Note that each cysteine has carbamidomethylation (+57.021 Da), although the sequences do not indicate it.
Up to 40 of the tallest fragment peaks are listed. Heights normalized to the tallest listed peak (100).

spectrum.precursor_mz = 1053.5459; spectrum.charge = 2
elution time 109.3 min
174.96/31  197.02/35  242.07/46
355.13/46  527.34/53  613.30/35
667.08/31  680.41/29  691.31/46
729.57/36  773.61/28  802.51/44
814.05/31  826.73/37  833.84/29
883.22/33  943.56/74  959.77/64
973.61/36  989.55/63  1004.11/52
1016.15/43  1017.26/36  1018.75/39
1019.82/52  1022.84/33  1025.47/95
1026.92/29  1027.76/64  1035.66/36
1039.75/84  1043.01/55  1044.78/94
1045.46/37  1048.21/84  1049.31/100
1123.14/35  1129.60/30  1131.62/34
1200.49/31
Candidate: QLLQFFEAWGLMDPAAIR, confident, 99%
Chemical formula: C99H148N24O25S; Calculated mass: 2105.0768 Da; Precursor mass error: +0.2 ppm; Intensity explained: 28%; Backbone bonds with an ion: 9 of 17; Precursor neutral mass: 2105.077 Da
Fragment assignments:
* 174.96 = y(1)
* 242.07 = b(2)
* 355.13 = b(3)
* 527.34 = y(5)
* 613.30 = b(5)-NH3
* 773.61 = y(7)
* 943.56 = y(9)
* 989.55 = y(17)^2
* 1044.78 = p-H2O^2
* 1129.60 = y(10)
* 1200.49 = y(11)

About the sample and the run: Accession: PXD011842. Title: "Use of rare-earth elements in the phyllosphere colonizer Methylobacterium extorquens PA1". Sample from Methylorubrum extorquens PA1. Experimental condition: strain: PA1; material: bacterial cells. The peptides result from digestion with trypsin. Note that the data were acquired on Orbitrap Fusion with HCD fragmentation. Fragments were measured at unit resolution, so match them within 0.5 m/z.